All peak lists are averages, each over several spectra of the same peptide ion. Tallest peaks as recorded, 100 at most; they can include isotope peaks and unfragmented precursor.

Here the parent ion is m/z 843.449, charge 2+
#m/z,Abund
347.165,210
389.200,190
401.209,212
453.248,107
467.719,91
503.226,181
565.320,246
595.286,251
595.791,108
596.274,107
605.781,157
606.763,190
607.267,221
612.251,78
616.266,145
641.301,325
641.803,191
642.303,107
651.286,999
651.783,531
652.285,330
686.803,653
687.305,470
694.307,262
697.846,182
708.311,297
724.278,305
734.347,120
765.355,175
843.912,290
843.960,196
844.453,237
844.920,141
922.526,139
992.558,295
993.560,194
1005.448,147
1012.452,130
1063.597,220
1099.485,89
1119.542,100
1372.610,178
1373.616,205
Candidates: {"GFAAEFAAASVVLFASK": "90%"}
Mods: none
Molecular formula: C80H120N18O22
Matched intensity: 14%
Bond coverage: 4 of 16
Order not shown by the fragments: G1-A4, E5-F6, A8-V12, L13-K17
What each peak is:
565.320 y(5)
992.558 y(10)
1063.597 y(11)
347.165 b(4)
694.307 b(7)
993.560 y(10) M+1

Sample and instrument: Sampled organism(s): Zea mays. Fragmented using CID.